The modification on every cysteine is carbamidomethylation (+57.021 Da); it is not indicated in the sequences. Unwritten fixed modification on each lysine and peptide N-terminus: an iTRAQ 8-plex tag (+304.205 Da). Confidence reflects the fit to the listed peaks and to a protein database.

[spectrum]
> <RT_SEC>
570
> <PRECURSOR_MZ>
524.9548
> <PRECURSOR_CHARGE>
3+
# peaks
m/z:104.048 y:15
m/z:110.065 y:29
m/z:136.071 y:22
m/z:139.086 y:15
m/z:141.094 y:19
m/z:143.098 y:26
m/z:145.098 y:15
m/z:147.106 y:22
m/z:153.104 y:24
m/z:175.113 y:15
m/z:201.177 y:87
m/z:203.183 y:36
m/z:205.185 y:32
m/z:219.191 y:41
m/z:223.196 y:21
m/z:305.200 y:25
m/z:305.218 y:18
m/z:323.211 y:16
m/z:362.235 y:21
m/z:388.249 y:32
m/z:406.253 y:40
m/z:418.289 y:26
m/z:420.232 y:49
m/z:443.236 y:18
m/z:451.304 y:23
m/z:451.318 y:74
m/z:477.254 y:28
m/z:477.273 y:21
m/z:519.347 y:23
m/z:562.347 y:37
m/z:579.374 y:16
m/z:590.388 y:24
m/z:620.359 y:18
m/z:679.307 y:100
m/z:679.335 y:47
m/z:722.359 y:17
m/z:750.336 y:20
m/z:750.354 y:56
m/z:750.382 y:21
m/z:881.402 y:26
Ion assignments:
y1 +K 451.318
y2 +Q 579.374
b1 +D 420.232
b2 +G 477.254
b4 +SD 679.307
b5 +A 750.354
b6 +M 881.402
y2-NH3 562.347
a5 722.359
Candidate peptides:
1) DGSDAMLQK - 99%
Formula: C52[13C]14H113N17[15N]2O22S
Calculated monoisotopic mass: 1571.8439 Da
Precursor error: -0.8 ppm
Residues the ladder does not order: S3-D4

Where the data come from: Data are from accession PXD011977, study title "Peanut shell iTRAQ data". The sample material stems from Arachis hypogaea. Sample details: run type: fraction series; material: shell; extract: high-pH reversed-phase peptide fraction; itraq channels: mixed treatment conditions. The proteins had been digested by trypsin. What were the spectra measured on? TripleTOF 5600.